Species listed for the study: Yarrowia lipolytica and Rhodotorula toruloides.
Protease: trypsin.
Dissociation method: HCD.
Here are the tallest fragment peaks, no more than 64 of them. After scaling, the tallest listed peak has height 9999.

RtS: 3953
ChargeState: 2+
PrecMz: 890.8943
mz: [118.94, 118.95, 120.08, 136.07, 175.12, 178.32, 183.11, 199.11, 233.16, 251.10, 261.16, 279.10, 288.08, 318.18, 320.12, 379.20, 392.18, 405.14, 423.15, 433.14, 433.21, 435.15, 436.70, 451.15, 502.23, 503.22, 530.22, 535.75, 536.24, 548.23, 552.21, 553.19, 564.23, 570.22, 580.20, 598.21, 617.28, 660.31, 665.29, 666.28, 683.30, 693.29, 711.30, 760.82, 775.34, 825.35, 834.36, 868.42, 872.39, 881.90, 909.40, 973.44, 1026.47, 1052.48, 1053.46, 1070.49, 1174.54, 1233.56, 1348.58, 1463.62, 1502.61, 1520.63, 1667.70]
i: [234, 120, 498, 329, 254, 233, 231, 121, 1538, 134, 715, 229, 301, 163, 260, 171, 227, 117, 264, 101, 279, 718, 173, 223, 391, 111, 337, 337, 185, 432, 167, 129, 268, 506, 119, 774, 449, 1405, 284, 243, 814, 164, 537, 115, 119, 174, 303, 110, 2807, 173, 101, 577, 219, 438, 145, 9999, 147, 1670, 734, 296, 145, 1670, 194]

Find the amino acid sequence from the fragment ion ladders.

The precursor ion at m/z 890.8943 carries charge 2+, so its neutral mass is 1779.774 Da.

y series from the C-terminal end, starting value H2O + H+ (19.018):
y1 175.12: +156.10 = R
y(n) 660.31: +485.19 = a gap, not read here
y(n) 775.34: +115.03 = D
y(n) 872.39: +97.05 = P
y(n) 973.44: +101.05 = T
y(n) 1070.49: +97.05 = P
y(n) 1233.56: +163.07 = Y
y(n) 1348.58: +115.02 = D
y(n) 1463.62: +115.04 = D
y(n) 1520.63: +57.01 = G
y(n) 1667.70: +147.07 = F
MH+ minus the last y ion: 113.08 = L/I

Reading the b ions from the N-terminus, with a proton (1.007) as the start:
b2 261.16: +260.15 = a gap that could be F + L/I
b3 318.18: +57.02 = G
b4 433.21: +115.03 = D
b5 548.23: +115.02 = D
b6 711.30: +163.07 = Y
b8 909.40: +198.10 = a gap that could be P + T

Sequence with mass gaps: LFGDDYPTPD{485.19}R. Mass does not tell L from I, so L stands for either.

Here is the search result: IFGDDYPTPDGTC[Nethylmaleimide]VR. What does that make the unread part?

- GTC[Nethylmaleimide]V: calculated 485.194, observed 485.19
Peptide mass: 1779.777 Da (calculated).

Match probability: 99%
Ions assigned: 175.12 = y1+, 660.31 = y5+, 775.34 = y6+, 872.39 = y7+, 436.70 = y7++, 973.44 = y8+, 1070.49 = y9+, 535.75 = y9++, 1233.56 = y10+, 617.28 = y10++, 1348.58 = y11+, 1463.62 = y12+, 1520.63 = y13+, 760.82 = y13++, 1667.70 = y14+, 834.36 = y14++, 261.16 = b2+, 318.18 = b3+, 433.21 = b4+, 548.23 = b5+, 711.30 = b6+, 909.40 = b8+, 1052.48 = y9-H2O+, 666.28 = y11-NH3++, 825.35 = y14-H2O++, 530.22 = b5-H2O+, 693.29 = b6-H2O+, 233.16 = a2+, 683.30 = a6+, 199.11 = int PT, 251.10 = int DY-CO, 279.10 = int DY, 288.08 = int GDD, 320.12 = int FGD, 435.15 = int FGDD, 451.15 = int GDDY, 120.08 = immonium F, 136.07 = immonium Y